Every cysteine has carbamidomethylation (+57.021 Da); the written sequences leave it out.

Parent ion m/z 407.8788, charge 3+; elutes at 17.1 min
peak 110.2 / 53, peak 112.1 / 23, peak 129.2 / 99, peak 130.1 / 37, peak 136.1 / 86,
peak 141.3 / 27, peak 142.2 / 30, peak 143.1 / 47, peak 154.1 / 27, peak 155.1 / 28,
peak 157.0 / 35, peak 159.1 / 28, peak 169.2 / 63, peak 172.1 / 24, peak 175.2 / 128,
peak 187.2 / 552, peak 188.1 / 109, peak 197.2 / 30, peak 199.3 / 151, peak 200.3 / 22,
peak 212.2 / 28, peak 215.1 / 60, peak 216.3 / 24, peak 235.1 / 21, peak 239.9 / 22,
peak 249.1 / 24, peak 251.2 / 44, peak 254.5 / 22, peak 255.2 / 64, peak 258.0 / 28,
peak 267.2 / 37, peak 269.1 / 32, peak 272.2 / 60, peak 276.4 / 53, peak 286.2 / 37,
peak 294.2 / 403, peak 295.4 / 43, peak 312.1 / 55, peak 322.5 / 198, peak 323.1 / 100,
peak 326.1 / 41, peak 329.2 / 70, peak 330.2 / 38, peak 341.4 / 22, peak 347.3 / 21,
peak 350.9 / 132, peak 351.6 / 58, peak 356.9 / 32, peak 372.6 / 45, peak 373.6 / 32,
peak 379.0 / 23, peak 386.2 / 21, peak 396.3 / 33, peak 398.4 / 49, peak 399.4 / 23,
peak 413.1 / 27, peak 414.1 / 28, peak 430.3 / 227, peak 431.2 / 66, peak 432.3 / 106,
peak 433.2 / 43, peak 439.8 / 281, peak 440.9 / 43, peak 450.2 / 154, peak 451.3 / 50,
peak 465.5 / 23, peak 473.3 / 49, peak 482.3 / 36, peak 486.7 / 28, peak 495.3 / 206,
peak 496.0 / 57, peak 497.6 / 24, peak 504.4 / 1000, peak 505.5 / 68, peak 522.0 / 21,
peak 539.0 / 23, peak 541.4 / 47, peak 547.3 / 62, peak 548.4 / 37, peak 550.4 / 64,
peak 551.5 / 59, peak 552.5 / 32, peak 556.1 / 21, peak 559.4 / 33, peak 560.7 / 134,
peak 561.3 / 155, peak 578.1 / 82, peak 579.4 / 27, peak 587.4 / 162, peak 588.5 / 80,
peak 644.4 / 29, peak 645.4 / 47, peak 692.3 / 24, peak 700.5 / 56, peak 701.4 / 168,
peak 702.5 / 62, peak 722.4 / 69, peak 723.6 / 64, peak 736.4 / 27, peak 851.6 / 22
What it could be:
1) TIERYETGPR (very high)
PTMs: none | Elemental formula: C52H84N16O18 | Calculated mass: 1220.6149 Da | Precursor error: -0.3 ppm | Explained intensity: 40% | Backbone bonds with an ion: 9 of 9 | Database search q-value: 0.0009 | Neutral mass: 1220.615 Da | Residues whose order the peaks leave open: none
Annotation: 175.2: y1, 272.2: y2, 329.2: y3, 430.3: y4, 559.4: y5, 722.4: y6, 439.8: y7(2+), 504.4: y8(2+), 560.7: y9(2+), 215.1: b2, 495.3: y8-H2O(2+), 323.1: b5-H2O(2+), 187.2: a2, 136.1: Y immonium, 431.2: y4 13C

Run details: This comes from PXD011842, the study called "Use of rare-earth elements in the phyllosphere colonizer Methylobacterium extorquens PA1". This sample is of Methylorubrum extorquens PA1 origin. Recorded for this sample: strain: PA1; material: bacterial cells; setting: in planta (Arabidopsis thaliana phyllosphere). Digested with trypsin. The mass spectrometer used was Orbitrap Fusion, with HCD as the fragmentation method. MS2 resolution: low (0.5 m/z tolerance).